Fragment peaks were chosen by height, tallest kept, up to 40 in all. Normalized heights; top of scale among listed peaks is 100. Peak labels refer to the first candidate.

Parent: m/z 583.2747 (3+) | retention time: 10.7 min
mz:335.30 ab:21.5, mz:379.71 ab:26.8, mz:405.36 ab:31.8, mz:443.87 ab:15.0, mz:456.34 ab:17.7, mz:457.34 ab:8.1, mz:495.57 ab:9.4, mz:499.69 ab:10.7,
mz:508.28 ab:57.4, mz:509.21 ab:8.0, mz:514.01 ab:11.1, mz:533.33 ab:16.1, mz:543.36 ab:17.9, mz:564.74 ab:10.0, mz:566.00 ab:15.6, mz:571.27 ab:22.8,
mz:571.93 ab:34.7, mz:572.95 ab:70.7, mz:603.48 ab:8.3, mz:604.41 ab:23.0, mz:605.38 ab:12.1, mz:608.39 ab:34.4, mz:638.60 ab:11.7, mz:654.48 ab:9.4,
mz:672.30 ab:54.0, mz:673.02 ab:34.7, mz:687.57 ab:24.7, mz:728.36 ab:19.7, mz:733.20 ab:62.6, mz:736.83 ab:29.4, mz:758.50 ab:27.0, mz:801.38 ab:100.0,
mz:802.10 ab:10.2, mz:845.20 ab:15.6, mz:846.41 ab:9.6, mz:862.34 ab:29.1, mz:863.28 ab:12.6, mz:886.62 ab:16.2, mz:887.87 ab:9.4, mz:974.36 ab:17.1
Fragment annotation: 405.36 (y3 +EEK), 533.33 (y4 +Q), 604.41 (y5 +A), 733.20 (y6 +E), 862.34 (y7 +E), 603.48 (y11++), 456.34 (b4), 543.36 (b5 +S), 758.50 (b8 +SGA), 379.71 (b8++), 886.62 (b9 +Q), 443.87 (b9++), 508.28 (b10++ +E), 572.95 (b11++ +E), 608.39 (b12++ +A), 672.30 (b13++ +Q), 736.83 (b14++ +E), 801.38 (b15++ +E), 687.57 (b7 or y13-H2O++), 605.38 (y5 iso1), 863.28 (y7 iso1)
Best candidate: RAEVSSGAQEEAQEEK (confidence 99%)
Chemical formula: C69H114N22O31
Calculated mass: 1746.8020 Da
Mass error: +0.1 ppm
Bond coverage: 10 of 15
Protein: Cell division protein FtsZ (ftsZ, A0A136WE68)
Location: 326-341
Protein's organism: Anaerotignum neopropionicum
Observed mass: 1746.802 Da

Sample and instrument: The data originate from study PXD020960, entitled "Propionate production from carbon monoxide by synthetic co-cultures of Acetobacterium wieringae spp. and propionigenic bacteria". Species in the dataset: Acetobacterium wieringae and Anaerotignum neopropionicum DSM 3847. Proteins were subjected to digestion with trypsin. The mass spectrometer used was LTQ Orbitrap, with CID as the fragmentation method. Fragment tolerance: 0.5 m/z.